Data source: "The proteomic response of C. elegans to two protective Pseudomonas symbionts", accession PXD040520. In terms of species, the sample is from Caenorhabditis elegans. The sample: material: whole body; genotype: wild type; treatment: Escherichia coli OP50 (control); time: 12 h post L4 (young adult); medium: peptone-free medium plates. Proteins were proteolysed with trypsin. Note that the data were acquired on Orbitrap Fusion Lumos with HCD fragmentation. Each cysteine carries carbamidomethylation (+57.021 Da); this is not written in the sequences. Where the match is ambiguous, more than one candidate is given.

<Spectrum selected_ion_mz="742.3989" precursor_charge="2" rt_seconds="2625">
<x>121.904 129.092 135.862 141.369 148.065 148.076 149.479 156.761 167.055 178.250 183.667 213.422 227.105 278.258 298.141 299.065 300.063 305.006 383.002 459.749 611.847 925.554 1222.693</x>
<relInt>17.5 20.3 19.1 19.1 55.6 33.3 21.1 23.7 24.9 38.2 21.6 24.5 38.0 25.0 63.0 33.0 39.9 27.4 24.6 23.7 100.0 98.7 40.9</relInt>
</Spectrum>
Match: FNPEAPGAKPTVQK
Confidence in the match: about even
Observed mass: 1482.783 Da
Interpreted peaks: 611.847: y_12++, 925.554: y_9, 298.141: int PEA, 1222.693: y_12